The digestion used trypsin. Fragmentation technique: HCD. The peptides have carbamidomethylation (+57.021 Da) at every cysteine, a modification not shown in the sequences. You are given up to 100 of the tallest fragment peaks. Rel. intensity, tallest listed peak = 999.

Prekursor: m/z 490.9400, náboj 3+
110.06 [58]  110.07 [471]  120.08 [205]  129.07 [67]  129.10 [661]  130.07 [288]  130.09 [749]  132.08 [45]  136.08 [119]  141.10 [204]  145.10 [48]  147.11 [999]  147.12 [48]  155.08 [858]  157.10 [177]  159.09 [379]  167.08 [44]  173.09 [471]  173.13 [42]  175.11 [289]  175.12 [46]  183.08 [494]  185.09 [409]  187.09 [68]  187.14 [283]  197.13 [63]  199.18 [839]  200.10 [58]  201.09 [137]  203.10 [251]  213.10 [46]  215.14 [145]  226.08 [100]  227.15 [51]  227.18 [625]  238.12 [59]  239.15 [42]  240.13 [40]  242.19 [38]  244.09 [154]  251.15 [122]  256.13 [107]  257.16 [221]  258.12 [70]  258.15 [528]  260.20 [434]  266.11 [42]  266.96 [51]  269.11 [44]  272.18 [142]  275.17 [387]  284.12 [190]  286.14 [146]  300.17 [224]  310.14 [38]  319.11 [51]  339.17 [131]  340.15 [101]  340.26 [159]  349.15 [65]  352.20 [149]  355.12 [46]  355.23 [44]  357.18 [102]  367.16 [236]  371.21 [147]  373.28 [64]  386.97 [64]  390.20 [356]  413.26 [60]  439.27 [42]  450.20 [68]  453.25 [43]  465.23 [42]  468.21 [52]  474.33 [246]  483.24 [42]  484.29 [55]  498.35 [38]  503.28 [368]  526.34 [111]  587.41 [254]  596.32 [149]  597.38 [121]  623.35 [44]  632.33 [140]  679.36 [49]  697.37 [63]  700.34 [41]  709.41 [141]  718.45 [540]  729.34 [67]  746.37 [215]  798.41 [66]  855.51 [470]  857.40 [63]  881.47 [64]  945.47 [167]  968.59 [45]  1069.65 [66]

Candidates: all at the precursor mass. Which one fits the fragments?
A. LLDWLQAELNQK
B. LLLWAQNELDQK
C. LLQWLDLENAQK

Candidate B. Series b and y, matched ions: 4 for A, 12 for B and 5 for C.

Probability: 99%
Assigned peaks: y1-18 at 129.10, y1-17 at 130.09, y1 at 147.11, imm W at 159.09, y3-17(2+) at 187.09, a2 at 199.18, b2 at 227.18, y2-18 at 257.16, y2-17 at 258.15, y2 at 275.17, int. NEL-18 at 339.17, b3 at 340.26, int. NEL at 357.18, int. LWA at 371.21, y3 at 390.20, int. LLW at 413.26, int. LLWA at 484.29, a4 at 498.35, y4 at 503.28, b4 at 526.34, b5 at 597.38, y5 at 632.33, y11(2+) at 679.36, y6-17 at 729.34, y6 at 746.37, y7-17 at 857.40, y8 at 945.47